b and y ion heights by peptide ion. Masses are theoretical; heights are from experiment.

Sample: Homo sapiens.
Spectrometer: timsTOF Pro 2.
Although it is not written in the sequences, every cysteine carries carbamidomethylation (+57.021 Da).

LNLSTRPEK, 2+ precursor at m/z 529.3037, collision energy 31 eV
373.208: 0.482 y3 / 529.298: 0.902 b5 / 529.309: 0.637 y4
630.357: 0.363 y5 / 717.389: 1.000 y6 / 830.473: 0.616 y7
911.495: 0.388 b8 / 944.516: 0.580 y8

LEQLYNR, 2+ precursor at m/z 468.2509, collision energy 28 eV
289.162: 0.481 y2 / 371.193: 0.933 b3 / 452.225: 0.578 y3
484.277: 1.000 b4 / 565.309: 0.096 y4 / 693.368: 0.348 y5
822.410: 0.556 y6

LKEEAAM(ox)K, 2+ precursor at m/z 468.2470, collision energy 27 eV
242.186: 0.494 b2 / 294.148: 0.421 y2 / 371.229: 0.694 b3
436.222: 0.400 y4 / 565.265: 0.417 y5 / 694.308: 1.000 y6
789.381: 0.298 b7 / 822.403: 0.498 y7

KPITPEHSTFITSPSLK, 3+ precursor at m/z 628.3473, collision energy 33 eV
347.229: 0.503 y3 / 402.224: 1.000 b7^2 / 444.282: 0.390 y4
531.314: 0.830 y5 / 666.382: 0.560 b6 / 772.901: 0.652 y14^2
803.441: 0.624 b7 / 812.422: 0.745 b15^2 / 877.970: 1.000 y16^2
993.562: 0.794 y9 / 1080.594: 0.801 y10

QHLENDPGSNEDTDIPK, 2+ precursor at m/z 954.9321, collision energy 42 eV
573.324: 0.665 y5 / 737.321: 0.568 b6 / 817.394: 0.540 y7
891.396: 1.000 b8 / 1092.470: 0.523 b10 / 1172.543: 0.284 y11
1336.540: 0.523 b12 / 1401.613: 0.312 y13 / 1552.615: 0.381 b14
1643.740: 0.335 y15